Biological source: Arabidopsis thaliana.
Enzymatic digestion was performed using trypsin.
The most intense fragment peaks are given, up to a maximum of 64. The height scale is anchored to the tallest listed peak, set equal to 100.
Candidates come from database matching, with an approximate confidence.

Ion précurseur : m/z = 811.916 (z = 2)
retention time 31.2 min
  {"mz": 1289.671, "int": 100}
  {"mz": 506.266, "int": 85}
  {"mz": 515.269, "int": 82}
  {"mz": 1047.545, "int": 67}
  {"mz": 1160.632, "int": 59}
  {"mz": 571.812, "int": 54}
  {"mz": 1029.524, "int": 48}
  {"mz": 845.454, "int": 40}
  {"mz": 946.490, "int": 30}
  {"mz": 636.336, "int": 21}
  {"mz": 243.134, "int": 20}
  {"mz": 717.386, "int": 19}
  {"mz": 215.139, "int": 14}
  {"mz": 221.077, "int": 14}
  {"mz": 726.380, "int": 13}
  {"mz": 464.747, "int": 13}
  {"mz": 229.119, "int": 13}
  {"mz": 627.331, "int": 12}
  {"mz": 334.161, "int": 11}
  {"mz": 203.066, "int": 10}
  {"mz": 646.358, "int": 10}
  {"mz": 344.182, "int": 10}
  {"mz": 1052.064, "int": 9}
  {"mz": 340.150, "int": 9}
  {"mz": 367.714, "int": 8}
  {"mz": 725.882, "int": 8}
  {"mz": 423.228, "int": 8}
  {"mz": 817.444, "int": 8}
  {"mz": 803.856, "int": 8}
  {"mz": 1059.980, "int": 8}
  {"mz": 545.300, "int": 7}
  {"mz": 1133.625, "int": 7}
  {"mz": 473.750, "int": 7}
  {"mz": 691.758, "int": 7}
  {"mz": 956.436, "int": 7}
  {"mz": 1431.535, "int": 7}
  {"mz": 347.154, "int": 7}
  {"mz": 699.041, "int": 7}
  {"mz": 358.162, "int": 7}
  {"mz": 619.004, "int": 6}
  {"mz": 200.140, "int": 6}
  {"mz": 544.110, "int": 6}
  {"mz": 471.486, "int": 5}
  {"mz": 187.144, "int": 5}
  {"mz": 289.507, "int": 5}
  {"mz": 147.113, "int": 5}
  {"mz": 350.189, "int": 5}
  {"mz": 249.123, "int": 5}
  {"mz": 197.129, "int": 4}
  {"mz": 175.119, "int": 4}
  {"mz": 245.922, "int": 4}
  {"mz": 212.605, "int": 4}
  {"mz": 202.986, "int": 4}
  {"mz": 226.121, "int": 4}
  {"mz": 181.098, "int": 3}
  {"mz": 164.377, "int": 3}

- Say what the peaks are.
  y2+ +DS 221.077, y3+ +I 334.161, b5+ 545.300, b6+ +T 646.358, b7+ +A 717.386, b8+ +Q 845.454, b8++ 423.228, b9+ +T 946.490, b9++ 473.750, b10+ +T 1047.545, b11+ +I 1160.632, b12+ +E 1289.671, y2-H2O+ 203.066, b7-H2O++ 350.189, b9-H2O++ 464.747, b10-H2O+ 1029.524, b10-H2O++ 515.269, b11-H2O++ 571.812, b12-H2O++ 636.336, internal TL-CO 187.144, internal TL-H2O 197.129, internal TL 215.139, internal ID 229.119, internal IE 243.134, internal EID-H2O 340.150, internal TIE 344.182, internal SSTA 347.154, internal EID 358.162

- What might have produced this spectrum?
  1. RTLSSTAQTTIEIDS (99%)

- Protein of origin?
  Heat shock 70 kDa protein 3 (HSP70-3, O65719), residues 278 to 292 (not unique: other genes encoding it, 7).

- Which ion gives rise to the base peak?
  You are looking at b12+ at m/z 1289.671, which corresponds to the first 12 residues (RTLSSTAQTTIE), charge 1+.

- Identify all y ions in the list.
  y2 and y3.

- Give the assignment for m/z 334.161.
  m/z 334.161 = y3+; the last 3 residues (IDS), charge 1+.